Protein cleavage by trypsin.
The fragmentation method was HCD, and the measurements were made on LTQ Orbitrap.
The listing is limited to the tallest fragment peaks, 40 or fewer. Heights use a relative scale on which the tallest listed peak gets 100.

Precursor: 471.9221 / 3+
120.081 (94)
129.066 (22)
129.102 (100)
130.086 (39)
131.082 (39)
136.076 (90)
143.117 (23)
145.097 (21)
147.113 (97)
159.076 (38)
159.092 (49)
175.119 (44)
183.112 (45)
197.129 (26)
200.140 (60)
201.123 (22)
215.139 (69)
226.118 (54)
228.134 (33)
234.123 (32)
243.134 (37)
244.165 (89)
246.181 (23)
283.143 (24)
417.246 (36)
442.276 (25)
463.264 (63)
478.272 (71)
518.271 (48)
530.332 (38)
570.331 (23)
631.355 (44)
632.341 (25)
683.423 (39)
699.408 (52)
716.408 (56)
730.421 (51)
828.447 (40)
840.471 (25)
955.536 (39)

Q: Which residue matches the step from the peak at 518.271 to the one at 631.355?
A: Difference 113.084, in line with leucine or isoleucine (L/I) (residue mass 113.084).

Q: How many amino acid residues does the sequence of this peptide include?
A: Residue count: 13.

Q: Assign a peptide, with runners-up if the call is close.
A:
* ASQTAPQVLFSHK (99%)

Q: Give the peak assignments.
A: 120.081 -> F immonium; 129.102 -> y1-H2O; 130.086 -> y1-NH3; 131.082 -> a2; 147.113 -> y1; 159.076 -> b2; 478.272 -> y8^2; 518.271 -> y4; 631.355 -> y5; 730.421 -> y6; 840.471 -> y7-H2O; 955.536 -> y8